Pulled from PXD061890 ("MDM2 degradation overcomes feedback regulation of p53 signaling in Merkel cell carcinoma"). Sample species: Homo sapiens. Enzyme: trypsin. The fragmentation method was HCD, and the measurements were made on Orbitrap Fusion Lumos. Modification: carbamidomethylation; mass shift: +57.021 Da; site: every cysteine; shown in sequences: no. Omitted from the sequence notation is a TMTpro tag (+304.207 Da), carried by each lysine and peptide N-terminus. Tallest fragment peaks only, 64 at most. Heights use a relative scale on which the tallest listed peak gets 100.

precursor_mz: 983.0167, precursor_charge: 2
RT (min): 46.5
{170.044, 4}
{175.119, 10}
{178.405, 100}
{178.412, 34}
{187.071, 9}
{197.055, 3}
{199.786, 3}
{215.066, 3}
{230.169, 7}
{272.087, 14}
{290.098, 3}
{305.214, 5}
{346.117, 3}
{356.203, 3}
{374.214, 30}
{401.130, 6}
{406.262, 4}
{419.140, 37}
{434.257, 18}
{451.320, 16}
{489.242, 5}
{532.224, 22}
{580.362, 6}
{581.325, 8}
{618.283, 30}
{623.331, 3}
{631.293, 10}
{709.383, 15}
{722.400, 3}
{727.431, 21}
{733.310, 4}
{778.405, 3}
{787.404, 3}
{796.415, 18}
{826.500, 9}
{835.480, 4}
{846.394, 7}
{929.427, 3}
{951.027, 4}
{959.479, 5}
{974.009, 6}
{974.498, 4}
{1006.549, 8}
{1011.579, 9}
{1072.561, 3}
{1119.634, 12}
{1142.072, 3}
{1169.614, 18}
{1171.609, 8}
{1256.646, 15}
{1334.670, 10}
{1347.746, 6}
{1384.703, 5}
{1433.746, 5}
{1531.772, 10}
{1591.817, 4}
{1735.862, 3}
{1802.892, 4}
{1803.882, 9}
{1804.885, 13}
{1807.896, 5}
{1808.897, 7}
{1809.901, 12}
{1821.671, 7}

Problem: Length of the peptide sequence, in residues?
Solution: Number of residues: 14.

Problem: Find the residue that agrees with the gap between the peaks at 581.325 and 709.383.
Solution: The gap is 128.058, which matches glutamine (Q), residue mass 128.059.

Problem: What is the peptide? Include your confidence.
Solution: EFQSPLILDEDQAR, 0.99

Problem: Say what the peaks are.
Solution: 175.119 -> y1; 305.214 -> whole tag; 356.203 -> y3-H2O; 374.214 -> y3; 406.262 -> a1; 434.257 -> b1; 489.242 -> y4; 581.325 -> b2; 618.283 -> y5; 709.383 -> b3; 733.310 -> y6; 778.405 -> b4-H2O; 796.415 -> b4; 846.394 -> y7; 959.479 -> y8; 974.009 -> parent-H2O^2; 974.498 -> parent-NH3^2; 1006.549 -> b6; 1072.561 -> y9; 1119.634 -> b7; 1169.614 -> y10; 1256.646 -> y11; 1347.746 -> b9; 1384.703 -> y12; 1531.772 -> y13; 1591.817 -> b11